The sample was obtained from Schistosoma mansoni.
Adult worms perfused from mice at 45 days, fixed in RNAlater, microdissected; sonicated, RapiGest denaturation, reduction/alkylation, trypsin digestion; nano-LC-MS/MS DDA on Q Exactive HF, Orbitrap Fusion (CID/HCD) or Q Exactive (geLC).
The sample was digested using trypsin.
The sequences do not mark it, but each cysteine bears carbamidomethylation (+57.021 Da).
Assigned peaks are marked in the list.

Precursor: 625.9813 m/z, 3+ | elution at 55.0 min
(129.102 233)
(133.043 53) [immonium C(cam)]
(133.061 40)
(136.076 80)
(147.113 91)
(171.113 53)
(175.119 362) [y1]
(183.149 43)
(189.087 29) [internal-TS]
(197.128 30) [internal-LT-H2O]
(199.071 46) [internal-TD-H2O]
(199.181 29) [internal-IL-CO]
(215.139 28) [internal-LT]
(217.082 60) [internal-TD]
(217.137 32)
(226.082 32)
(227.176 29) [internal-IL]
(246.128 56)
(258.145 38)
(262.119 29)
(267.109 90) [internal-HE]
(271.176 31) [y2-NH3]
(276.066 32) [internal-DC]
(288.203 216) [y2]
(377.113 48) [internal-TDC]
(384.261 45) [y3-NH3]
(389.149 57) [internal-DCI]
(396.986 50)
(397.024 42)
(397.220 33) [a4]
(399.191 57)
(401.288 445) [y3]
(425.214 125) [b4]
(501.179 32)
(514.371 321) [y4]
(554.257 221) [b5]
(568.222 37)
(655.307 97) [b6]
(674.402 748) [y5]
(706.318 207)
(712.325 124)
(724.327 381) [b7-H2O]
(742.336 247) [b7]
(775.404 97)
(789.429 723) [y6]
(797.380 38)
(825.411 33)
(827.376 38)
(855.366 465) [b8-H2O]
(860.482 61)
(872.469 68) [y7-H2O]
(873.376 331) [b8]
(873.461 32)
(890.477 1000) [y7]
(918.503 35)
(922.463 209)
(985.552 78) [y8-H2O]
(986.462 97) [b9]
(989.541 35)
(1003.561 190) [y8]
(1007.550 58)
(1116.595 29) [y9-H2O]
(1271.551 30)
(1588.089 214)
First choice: SSIHETSMLTDCILLR, probability 99%
PTMs: only the fixed ones
Monoisotopic mass: 1874.9230 Da
Explained intensity: 76%
Protein match: TGc domain-containing protein (A0A5K4F232)
Position in protein: 597-612
Protein's organism: Schistosoma mansoni
Precursor neutral mass: 1874.922 Da